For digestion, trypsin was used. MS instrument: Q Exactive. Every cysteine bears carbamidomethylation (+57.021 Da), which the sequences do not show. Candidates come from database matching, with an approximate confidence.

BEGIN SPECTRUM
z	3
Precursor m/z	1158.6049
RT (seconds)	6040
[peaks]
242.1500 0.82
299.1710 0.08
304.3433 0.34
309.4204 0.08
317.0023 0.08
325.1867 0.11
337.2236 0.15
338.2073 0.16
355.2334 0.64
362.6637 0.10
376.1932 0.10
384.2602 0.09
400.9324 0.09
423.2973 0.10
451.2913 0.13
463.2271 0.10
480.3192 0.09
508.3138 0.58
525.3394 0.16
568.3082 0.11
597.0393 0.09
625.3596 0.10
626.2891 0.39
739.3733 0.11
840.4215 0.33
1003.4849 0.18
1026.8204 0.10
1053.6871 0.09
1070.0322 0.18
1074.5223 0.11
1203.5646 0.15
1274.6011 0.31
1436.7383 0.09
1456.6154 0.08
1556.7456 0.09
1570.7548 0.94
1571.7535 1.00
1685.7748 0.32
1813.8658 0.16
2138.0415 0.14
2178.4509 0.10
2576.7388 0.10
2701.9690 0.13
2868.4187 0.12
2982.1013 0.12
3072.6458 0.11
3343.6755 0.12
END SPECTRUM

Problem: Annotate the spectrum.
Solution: y3+ +SNR 376.1932, y4+ +S 463.2271, y5+ +Y 626.2891, y6+ +I 739.3733, y7+ +T 840.4215, y8+ +Y 1003.4849, y9+ +A 1074.5223, y10+ +E 1203.5646, y11+ +A 1274.6011, y14+ +PAQ 1570.7548, y15+ +D 1685.7748, y16+ +K 1813.8658, y19+ +PNI 2138.0415, b2+ +QI 242.1500, b3+ +L 355.2334, b5+ +LG 525.3394, b3-H2O+ 337.2236, b3-NH3+ 338.2073, b4-NH3+ 451.2913, b5-NH3+ 508.3138, internal-GIQ 299.1710, internal-PNI 325.1867, internal-PNIKD 568.3082, y14+ M+1 1571.7535

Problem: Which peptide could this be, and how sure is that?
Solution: QILLGIQDLLNDPNIKDPAQAEAYTIYSSNR, probability 99%

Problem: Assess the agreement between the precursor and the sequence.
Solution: The theoretical value, m/z 1158.6019, yields a relative error of +2.6 ppm.

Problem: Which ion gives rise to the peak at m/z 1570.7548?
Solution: m/z 1570.7548, ion y14+, the last 14 residues (PAQAEAYTIYSSNR), charge 1+.